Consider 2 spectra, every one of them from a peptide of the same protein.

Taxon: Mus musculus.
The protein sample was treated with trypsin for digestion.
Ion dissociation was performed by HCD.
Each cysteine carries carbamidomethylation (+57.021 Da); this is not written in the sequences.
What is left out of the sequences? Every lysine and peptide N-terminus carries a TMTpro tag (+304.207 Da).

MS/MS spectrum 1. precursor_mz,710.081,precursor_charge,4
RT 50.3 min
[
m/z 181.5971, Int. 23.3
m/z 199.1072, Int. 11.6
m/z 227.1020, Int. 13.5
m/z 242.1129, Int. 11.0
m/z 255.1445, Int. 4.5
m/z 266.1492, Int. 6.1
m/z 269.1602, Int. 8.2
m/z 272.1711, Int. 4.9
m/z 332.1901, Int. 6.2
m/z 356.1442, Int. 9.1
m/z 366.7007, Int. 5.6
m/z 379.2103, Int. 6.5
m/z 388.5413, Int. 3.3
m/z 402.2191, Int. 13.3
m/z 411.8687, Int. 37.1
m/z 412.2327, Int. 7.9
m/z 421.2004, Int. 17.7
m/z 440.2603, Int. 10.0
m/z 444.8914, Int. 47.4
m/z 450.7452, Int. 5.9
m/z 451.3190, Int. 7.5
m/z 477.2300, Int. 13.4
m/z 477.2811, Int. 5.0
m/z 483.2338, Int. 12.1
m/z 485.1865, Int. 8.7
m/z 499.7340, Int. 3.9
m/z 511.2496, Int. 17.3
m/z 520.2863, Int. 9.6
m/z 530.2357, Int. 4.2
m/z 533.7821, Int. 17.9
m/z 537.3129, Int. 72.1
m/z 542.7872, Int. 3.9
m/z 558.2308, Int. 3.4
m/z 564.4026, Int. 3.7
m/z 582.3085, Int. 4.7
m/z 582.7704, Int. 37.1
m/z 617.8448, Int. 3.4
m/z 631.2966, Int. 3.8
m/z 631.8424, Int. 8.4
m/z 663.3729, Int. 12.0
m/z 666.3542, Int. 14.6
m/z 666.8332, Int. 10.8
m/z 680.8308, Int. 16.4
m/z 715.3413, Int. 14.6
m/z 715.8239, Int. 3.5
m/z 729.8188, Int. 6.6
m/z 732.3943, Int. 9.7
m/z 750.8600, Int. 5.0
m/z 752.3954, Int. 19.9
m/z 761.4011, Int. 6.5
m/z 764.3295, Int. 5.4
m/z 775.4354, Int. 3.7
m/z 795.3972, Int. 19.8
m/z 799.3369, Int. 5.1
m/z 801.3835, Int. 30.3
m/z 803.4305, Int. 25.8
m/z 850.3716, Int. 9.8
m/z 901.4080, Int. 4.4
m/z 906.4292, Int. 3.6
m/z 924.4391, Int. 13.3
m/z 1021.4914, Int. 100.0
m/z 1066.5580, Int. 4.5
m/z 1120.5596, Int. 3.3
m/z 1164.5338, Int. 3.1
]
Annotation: {"y2 +PR": 272.17, "y4 +PA": 440.26, "y5 +P": 537.31, "y5²⁺": 269.16, "y6 +E": 666.35, "y7 +E": 795.40, "y8 +E": 924.44, "y9 +P": 1021.49, "y9²⁺": 511.25, "y10 +V": 1120.56, "b3 +RSD": 663.37, "b3²⁺": 332.19, "b5 +S[Phospho]A": 901.41, "b6²⁺ +P": 499.73, "b10²⁺": 729.82, "y2-NH3": 255.14, "y5-NH3": 520.29, "y8-H2O": 906.43, "b4-H3PO4": 732.39, "b4-H3PO4²⁺": 366.70, "b5-H3PO4": 803.43, "b5-H3PO4²⁺": 402.22, "b6-H3PO4²⁺": 450.75, "b8-H3PO4": 1164.53, "b8-H3PO4²⁺": 582.77, "b9-H3PO4²⁺": 631.30, "b10-H3PO4²⁺": 680.83, "b11-H2O²⁺": 764.33, "b13-H2O²⁺": 850.37, "internal PE-CO": 199.11, "internal PE": 227.10, "internal APP": 266.15, "internal PEE": 356.14, "internal PEEE": 485.19, "internal PPS[Phospho]PV": 558.23}
Best match: RSDS[Phospho]APPS[Phospho]PVSATVPEEEPPAPR
Reliability: 98%

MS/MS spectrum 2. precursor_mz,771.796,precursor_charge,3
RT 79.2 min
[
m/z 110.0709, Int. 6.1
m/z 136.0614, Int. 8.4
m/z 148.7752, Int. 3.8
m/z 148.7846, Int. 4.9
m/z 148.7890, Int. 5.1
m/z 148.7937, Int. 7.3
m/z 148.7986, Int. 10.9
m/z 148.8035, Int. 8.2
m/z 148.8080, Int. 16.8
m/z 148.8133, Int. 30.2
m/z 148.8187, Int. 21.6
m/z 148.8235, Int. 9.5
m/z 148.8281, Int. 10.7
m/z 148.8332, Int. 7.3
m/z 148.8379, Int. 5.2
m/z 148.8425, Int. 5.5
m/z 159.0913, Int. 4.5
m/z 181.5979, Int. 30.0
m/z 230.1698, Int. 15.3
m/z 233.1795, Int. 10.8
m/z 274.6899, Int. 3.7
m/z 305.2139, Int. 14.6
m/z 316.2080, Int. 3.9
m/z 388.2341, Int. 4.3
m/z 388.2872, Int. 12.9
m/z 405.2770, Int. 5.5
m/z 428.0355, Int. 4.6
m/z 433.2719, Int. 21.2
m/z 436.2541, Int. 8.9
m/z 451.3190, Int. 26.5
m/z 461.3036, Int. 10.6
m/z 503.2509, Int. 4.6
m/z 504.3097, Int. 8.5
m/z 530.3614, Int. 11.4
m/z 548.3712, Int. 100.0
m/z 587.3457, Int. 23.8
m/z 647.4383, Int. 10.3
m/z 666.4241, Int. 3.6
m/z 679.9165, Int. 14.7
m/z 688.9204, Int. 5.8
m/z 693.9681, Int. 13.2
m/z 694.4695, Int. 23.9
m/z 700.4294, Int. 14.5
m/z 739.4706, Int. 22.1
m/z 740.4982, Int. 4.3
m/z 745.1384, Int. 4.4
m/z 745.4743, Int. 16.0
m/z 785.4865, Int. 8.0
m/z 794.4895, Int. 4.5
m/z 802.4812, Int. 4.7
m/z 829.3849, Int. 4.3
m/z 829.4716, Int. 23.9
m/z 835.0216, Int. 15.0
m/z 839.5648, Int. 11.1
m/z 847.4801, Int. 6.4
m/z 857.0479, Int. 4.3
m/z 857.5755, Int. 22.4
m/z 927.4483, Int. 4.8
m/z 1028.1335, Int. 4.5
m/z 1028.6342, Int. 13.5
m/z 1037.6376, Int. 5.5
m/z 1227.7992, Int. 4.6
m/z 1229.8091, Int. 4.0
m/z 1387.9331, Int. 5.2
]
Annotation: {"y1 +K": 451.32, "y2 +P": 548.37, "y2²⁺": 274.69, "y3 +V": 647.44, "y5 +PI": 857.58, "y7²⁺ +PK": 693.97, "b1 +Q": 433.27, "b2 +A": 504.31, "b5 +T[Phospho]LE": 927.45, "y2-H2O": 530.36, "b3-H3PO4": 587.35, "b4-H3PO4": 700.43, "b5-H3PO4": 829.47, "b7-H3PO4²⁺": 679.92, "a1": 405.28, "internal PKPI": 740.50, "internal PKPIV": 839.56, "tag ion": 305.21}
Best match: QAT[Phospho]LEPKPIVPK
Reliability: 99%

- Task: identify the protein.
  Junctophilin-2 (Jph2, Q9ET78).

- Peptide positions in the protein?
  RSDSAPPSPVSATVPEEEPPAPR (590-612), QATLEPKPIVPK (619-630).

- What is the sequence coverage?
  5% (35 of 696 residues).